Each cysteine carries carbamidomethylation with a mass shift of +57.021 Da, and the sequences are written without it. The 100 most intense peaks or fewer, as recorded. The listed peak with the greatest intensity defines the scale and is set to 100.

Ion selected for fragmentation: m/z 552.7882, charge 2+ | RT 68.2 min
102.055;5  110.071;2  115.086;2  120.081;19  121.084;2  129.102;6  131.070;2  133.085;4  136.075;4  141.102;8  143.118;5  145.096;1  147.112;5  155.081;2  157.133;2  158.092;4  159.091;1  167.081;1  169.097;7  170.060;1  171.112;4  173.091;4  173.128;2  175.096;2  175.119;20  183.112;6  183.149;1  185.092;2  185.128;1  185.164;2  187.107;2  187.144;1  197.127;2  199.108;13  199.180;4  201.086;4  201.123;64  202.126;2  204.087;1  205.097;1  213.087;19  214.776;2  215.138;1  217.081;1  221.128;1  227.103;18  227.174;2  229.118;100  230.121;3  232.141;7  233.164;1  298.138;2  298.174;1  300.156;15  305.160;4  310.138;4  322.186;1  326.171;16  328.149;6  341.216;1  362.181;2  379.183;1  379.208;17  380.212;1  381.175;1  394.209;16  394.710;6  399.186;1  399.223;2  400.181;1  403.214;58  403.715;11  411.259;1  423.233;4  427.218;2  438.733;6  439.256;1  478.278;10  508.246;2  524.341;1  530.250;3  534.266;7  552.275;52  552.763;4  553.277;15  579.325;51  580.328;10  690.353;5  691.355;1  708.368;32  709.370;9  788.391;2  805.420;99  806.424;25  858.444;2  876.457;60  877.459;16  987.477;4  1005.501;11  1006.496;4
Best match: VEAPETVFGR (99%)
Calculated monoisotopic mass: 1103.5611 Da; Explained intensity: 78%; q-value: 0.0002; Precursor neutral mass: 1103.562 Da; Stretches of unproven order: none
Explained peaks: 102.06 -> imm(E), 120.08 -> imm(F), 121.08 -> imm(F) iso1, 141.10 -> internal-AP-CO, 158.09 -> y1-NH3, 169.10 -> internal-AP, 173.09 -> internal-EA-CO, 175.12 -> y1, 199.11 -> internal-PE-CO, 201.09 -> internal-EA, 201.12 -> a2, 202.13 -> a2 iso1, 205.10 -> internal-FG, 227.10 -> internal-PE, 229.12 -> b2, 230.12 -> b2 iso1, 232.14 -> y2, 298.14 -> internal-EAP, 300.16 -> b3, 310.14 -> internal-PET-H2O, 328.15 -> internal-PET, 362.18 -> y3-NH3, 379.21 -> y3, 380.21 -> y3 iso1, 394.21 -> y7-H2O²⁺, 394.71 -> y7-H2O²⁺ iso1, 399.19 -> internal-APET, 403.21 -> y7²⁺, 403.72 -> y7²⁺ iso1, 427.22 -> internal-PETV, 438.73 -> y8²⁺, 478.28 -> y4, 508.25 -> b5-H2O, 579.33 -> y5, 580.33 -> y5 iso1, 690.35 -> y6-H2O, 691.36 -> y6-H2O iso1, 708.37 -> y6, 709.37 -> y6 iso1, 788.39 -> y7-NH3, 805.42 -> y7, 806.42 -> y7 iso1, 858.44 -> y8-H2O, 876.46 -> y8, 877.46 -> y8 iso1, 1005.50 -> y9, 1006.50 -> y9 iso1

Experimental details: Peptides were produced with trypsin as the protease. Mass spectrometer used: Q Exactive HF.